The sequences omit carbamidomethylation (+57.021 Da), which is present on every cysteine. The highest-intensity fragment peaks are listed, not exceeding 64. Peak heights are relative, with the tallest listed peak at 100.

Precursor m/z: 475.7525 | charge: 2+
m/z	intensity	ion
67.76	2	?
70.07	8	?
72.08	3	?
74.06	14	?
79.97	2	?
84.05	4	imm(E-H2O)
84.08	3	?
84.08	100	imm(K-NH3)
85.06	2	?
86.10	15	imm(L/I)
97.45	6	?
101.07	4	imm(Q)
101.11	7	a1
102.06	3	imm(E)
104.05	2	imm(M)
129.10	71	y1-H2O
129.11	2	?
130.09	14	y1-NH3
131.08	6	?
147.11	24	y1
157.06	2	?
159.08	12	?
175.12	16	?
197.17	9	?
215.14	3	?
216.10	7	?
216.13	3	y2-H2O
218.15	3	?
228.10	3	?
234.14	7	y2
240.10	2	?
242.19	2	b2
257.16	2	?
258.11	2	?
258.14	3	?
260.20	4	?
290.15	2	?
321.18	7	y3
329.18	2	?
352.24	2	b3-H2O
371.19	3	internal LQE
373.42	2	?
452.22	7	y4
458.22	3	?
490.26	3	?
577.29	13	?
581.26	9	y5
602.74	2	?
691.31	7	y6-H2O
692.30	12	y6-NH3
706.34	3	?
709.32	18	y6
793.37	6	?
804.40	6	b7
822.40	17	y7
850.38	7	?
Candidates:
1) KLQEMSSK (99%)
Formula: C39H71N11O14S | Matched intensity: 69% | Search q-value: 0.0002 | Protein's organism: Mus musculus

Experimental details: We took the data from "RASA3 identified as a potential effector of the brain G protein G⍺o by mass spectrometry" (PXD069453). The origin of the sample is Mus musculus. For digestion, trypsin was used. Instrument: Q Exactive Plus; fragmentation: HCD.